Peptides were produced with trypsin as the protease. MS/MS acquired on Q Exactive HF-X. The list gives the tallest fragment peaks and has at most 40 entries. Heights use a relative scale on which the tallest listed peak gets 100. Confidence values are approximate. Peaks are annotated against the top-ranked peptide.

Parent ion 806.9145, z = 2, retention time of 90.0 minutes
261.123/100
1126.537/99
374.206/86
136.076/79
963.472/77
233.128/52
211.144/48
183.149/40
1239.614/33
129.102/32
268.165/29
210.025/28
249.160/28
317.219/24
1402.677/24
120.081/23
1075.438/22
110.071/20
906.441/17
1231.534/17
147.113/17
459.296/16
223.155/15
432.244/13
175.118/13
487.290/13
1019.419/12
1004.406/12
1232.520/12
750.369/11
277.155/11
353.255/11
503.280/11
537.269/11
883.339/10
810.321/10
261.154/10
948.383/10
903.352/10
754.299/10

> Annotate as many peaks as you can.
147.113: y1 +K, 317.219: y3 +GL, 432.244: y4 +D, 503.280: y5 +A, 906.441: y9, 963.472: y10 +G, 1126.537: y11 +Y, 1239.614: y12 +I, 1402.677: y13 +Y, 750.369: y14^2 +P, 211.144: b2 +IP, 374.206: b3 +Y, 487.290: b4 +I, 129.102: y1-18, 183.149: a2, 459.296: a4, 233.128: int(PY-28), 249.160: int(YI-28), 261.123: int(PY), 277.155: int(YI), 537.269: int(PYIY), 136.076: imm(Y)

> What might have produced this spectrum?
IPYIYGSTNTADGLK - high

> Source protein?
Uncharacterized protein (DPMN_184266, A0A9D4I679, Dreissena polymorpha), residues 2173 to 2187 (other genes whose proteins hold it: 1).

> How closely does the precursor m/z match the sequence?
The mass error is 0.0 ppm, as the calculated m/z is 806.9145.

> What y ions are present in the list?
y1, y3, y4, y5, y9, y10, y11, y12, y13 and y14.